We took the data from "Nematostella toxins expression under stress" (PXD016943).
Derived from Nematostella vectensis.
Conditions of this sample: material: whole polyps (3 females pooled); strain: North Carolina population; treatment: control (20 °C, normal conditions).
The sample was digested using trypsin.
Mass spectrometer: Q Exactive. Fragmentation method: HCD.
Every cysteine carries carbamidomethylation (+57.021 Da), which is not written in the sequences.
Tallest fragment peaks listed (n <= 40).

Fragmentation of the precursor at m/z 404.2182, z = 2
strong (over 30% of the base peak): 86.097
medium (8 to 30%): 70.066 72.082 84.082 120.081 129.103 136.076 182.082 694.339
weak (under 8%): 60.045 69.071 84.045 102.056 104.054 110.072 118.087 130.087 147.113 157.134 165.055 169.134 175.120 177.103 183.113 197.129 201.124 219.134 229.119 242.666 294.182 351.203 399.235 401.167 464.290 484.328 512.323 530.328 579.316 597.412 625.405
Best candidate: IDDLGFK
How sure: 99%
Theoretical neutral mass: 806.4174 Da
Precursor error: +5.5 ppm
Cleavages seen: 6 of 6
Neutral mass: 806.422 Da
Order taken from the database: none
Interpreted peaks:
84.082	immonium K-NH3
86.097	immonium L/I
120.081	immonium F
129.103	y1-H2O
130.087	y1-NH3
147.113	y1
201.124	a2
229.119	b2
294.182	y2
351.203	y3
401.167	internal-DDLG
464.290	y4
579.316	y5
694.339	y6